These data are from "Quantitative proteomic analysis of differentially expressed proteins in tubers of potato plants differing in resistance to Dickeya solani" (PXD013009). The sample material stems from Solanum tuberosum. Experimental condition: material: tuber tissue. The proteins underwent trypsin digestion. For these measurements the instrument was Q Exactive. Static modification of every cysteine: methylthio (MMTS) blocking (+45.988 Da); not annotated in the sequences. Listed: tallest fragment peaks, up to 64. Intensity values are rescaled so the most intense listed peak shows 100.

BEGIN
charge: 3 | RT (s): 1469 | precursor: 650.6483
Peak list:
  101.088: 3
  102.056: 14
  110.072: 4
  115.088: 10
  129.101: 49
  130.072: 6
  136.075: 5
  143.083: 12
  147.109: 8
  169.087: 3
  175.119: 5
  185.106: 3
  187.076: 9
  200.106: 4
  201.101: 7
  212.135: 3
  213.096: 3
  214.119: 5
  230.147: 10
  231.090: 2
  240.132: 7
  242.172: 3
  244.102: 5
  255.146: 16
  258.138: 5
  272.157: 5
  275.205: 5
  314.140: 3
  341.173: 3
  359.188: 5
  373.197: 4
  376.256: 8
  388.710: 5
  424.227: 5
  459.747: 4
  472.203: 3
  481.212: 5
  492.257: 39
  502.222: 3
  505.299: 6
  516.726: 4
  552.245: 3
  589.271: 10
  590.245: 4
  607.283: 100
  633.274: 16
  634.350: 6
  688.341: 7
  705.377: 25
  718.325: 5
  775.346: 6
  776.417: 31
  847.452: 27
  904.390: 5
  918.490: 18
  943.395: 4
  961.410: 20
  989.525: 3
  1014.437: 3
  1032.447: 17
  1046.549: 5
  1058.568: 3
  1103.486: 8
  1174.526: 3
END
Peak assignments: 102.056 [Imm-E], 115.088 [internal AA-CO], 129.101 [y1-H2O], 143.083 [internal AA], 214.119 [internal AAA], 230.147 [a2], 240.132 [b2-H2O], 275.205 [y2], 359.188 [b3], 376.256 [y3], 388.710 [y7++], 424.227 [y8++], 459.747 [y9++], 472.203 [b9-H2O++], 481.212 [b9++], 505.299 [y4], 516.726 [b10++], 552.245 [b11++], 634.350 [y5], 688.341 [y6-NH3], 705.377 [y6], 718.325 [b6], 775.346 [b7], 776.417 [y7], 847.452 [y8], 904.390 [b8], 918.490 [y9], 943.395 [b9-H2O], 961.410 [b9], 989.525 [y10], 1014.437 [b10-H2O], 1032.447 [b10], 1046.549 [y11], 1103.486 [b11], 1174.526 [b12]
Best match: KETTEEGEGAAAAAEETKK
Estimated confidence: 0.99
Elemental formula: C79H132N22O35
Calculated mass: 1948.9225 Da
Backbone bonds with an ion: 13 of 18
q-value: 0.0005
Order taken from the database: K1-T3, T4-E6